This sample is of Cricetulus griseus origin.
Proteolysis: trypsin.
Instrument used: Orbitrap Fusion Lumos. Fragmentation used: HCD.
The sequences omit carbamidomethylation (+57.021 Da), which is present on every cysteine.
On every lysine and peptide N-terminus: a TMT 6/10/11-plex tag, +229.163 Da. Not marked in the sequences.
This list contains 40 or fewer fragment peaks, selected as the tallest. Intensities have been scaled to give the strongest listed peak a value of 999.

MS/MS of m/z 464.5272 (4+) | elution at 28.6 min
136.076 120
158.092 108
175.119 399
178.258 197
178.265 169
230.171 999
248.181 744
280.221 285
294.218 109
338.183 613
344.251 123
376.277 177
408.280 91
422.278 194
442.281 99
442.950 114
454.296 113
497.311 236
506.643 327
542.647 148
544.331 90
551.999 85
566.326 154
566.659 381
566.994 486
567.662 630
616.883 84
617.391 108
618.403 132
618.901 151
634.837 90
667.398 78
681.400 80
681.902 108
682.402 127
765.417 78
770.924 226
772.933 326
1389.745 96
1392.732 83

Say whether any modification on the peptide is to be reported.
No modification to report.

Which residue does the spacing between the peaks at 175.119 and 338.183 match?
The interval measures 163.064 and matches tyrosine (Y), residue mass 163.063.

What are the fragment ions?
175.119 (y1 +R), 338.183 (y2 +Y), 634.837 (y8++), 294.218 (b1++ +K), 422.278 (b3++ +QQ), 506.643 (b7+++), 158.092 (y1-NH3), 544.331 (internal GKE), 136.076 (Imm-Y), 230.171 (intact tag)

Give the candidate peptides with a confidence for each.
KQQMGKEYR
How sure: 99%

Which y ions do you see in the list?
y1, y2 and y8.

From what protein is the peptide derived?
14-3-3 protein beta/alpha (Ywhab, A0A8C2MRH7), residues 77 to 85 (shared; other genes: 1).

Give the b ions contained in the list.
b1, b3 and b7.